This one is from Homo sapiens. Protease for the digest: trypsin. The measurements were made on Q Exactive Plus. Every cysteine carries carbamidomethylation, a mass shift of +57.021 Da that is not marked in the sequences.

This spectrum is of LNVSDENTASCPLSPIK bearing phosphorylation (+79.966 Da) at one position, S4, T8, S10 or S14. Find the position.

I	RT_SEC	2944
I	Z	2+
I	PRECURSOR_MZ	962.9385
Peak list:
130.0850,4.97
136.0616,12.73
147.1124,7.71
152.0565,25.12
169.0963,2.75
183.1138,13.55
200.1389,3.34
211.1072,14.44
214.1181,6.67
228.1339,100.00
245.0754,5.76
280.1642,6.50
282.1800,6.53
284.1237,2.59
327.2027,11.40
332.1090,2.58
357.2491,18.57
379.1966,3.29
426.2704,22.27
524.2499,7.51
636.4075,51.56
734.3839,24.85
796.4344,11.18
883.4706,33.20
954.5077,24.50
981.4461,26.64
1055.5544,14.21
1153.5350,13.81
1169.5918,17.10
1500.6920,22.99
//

When tested against y4 at 524.2499 and y6 at 734.3839, the placement at S14 holds and the placement at S10 does not. S14 fits y4 at 524.2499, y6 at 734.3839 and y8 at 981.4461; the alternative, T8, fails to. Fits S14, not S4: y6 at 734.3839, y8 at 981.4461 and y10 at 1153.5350. The modification lies on S14, hence LNVSDENTASCPLS[+79.9663]PIK.

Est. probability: 0.99
Explained peaks:
| m/z | ion |
|---|---|
| 130.0850 | y1-NH3 |
| 147.1124 | y1 |
| 200.1389 | a2 |
| 211.1072 | b2-NH3 |
| 214.1181 | int NV |
| 228.1339 | b2 |
| 245.0754 | int DE |
| 327.2027 | b3 |
| 332.1090 | int SDE |
| 357.2491 | y3 |
| 426.2704 | y4-H3PO4 |
| 524.2499 | y4 |
| 636.4075 | y6-H3PO4 |
| 734.3839 | y6 |
| 796.4344 | y7-H3PO4 |
| 883.4706 | y8-H3PO4 |
| 954.5077 | y9-H3PO4 |
| 981.4461 | y8 |
| 1055.5544 | y10-H3PO4 |
| 1153.5350 | y10 |
| 1169.5918 | y11-H3PO4 |
| 1500.6920 | y14-H3PO4 |